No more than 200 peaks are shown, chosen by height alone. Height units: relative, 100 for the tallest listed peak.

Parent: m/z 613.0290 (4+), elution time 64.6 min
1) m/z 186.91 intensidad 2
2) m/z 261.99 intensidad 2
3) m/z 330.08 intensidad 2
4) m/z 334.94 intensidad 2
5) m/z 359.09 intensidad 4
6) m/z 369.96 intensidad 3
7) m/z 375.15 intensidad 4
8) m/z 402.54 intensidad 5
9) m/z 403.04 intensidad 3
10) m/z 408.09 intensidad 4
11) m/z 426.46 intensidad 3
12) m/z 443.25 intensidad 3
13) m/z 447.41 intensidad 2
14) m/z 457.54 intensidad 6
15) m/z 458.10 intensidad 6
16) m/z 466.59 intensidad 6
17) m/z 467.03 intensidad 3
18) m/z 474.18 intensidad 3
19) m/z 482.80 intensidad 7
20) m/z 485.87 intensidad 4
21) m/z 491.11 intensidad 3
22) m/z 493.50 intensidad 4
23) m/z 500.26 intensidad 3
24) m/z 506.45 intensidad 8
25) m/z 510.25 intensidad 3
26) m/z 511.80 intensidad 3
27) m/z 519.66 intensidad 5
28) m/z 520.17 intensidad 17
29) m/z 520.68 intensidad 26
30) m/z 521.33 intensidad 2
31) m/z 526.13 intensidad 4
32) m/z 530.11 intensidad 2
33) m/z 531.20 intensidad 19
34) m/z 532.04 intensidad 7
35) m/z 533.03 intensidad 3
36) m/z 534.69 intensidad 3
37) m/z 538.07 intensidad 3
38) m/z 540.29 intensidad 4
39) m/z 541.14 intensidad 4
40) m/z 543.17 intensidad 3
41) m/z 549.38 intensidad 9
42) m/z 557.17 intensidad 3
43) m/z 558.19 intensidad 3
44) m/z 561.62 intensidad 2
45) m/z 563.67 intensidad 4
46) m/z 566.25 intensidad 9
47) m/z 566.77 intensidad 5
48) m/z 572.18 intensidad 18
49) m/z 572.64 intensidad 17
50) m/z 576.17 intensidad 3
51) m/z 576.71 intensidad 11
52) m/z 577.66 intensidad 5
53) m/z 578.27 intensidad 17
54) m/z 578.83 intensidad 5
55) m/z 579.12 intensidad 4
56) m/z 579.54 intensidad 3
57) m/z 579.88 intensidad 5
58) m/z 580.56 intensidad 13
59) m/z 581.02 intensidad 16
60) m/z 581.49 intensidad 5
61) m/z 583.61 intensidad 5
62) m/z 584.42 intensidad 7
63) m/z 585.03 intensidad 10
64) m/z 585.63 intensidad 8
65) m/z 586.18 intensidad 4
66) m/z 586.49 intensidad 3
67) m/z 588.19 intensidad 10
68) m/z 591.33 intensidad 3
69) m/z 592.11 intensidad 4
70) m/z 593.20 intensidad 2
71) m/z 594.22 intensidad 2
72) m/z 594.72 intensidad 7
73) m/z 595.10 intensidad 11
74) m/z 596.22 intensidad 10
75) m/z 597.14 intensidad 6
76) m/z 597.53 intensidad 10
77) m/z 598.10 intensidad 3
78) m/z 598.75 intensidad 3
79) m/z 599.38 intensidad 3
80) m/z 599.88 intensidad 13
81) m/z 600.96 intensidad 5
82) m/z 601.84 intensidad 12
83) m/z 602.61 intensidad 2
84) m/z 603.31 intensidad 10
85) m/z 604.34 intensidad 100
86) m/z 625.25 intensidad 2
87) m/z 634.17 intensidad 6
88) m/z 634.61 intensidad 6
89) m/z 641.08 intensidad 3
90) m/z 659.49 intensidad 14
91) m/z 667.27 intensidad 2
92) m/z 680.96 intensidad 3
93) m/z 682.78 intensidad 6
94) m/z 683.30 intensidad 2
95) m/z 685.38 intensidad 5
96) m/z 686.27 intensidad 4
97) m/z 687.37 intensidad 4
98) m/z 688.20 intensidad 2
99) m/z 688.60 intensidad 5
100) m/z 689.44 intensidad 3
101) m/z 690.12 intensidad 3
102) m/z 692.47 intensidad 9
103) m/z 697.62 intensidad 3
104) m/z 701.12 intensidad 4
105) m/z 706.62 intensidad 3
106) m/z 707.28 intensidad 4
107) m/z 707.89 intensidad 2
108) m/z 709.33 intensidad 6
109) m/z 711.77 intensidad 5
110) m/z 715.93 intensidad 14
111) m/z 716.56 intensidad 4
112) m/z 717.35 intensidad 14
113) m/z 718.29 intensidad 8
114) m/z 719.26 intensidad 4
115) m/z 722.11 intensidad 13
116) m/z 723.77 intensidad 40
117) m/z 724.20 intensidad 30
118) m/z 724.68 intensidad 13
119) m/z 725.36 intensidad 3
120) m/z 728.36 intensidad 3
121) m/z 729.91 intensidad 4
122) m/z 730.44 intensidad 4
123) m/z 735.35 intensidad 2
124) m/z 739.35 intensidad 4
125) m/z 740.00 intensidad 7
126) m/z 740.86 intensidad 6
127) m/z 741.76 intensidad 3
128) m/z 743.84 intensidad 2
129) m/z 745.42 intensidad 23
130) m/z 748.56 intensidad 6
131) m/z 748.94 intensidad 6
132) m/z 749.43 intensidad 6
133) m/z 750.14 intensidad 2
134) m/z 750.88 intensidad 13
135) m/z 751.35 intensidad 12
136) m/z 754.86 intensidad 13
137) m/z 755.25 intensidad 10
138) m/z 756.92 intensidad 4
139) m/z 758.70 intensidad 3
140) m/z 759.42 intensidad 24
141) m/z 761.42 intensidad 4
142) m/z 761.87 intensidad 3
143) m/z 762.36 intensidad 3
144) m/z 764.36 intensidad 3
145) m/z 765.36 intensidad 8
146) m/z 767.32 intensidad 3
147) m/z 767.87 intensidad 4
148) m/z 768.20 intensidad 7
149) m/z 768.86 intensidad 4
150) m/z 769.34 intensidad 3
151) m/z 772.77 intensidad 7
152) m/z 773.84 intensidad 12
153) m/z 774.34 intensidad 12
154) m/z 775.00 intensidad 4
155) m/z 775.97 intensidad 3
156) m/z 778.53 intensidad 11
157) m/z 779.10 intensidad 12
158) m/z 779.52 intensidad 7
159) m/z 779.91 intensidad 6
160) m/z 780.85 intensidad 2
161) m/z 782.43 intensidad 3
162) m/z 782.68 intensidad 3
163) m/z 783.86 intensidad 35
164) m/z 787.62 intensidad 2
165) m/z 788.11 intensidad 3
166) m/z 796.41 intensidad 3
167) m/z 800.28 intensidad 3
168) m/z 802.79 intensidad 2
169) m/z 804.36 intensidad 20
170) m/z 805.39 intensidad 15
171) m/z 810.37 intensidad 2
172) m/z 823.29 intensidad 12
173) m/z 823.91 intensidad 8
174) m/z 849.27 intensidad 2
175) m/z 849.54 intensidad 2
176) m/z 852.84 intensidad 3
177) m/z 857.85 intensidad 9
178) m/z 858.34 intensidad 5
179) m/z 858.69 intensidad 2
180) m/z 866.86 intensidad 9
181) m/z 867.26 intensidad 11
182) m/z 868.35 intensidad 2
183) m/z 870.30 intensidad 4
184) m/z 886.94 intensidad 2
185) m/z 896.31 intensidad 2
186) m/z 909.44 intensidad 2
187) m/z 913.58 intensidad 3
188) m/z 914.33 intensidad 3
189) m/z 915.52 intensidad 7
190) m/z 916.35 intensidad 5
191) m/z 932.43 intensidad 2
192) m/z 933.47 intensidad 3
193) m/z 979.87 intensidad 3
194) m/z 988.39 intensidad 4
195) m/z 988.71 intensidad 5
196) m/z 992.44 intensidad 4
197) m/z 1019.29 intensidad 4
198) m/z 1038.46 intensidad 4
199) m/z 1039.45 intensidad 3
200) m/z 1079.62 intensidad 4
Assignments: 330.08 = b(3), 375.15 = y(3), 531.20 = y(5), 532.04 = y(5) isotope, 549.38 = b(14)^3, 566.25 = b(9)^2, 601.84 = b(10)^2, 659.49 = b(11)^2 or b(17)^3, 692.47 = b(18)^3, 717.35 = y(6) or y(13)^2, 723.77 = b(12)^2, 759.42 = b(13)^2, 783.86 = y(20)^3, 804.36 = y(7), 823.29 = b(14)^2, 857.85 = b(15)-18^2, 866.86 = b(15)^2, 932.43 = y(8)
Leading candidate: TLDRDHFMDADEAQSWGVIDK 0.99
PTMs: none; Chemical formula: C105H157N29O37S; Cleavages seen: 10 of 20; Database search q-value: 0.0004

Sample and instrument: The sample was sourced from Rhizobium cf. leguminosarum. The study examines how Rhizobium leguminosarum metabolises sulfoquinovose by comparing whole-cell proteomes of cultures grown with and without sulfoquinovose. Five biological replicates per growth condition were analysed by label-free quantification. The sample: material: whole cell lysate; treatment: sulfoquinovose. Cleavage enzyme: trypsin. Mass spectrometer: LTQ Orbitrap Elite. Fragmentation method: CID. The fragment scans are low resolution (about ±0.5 m/z).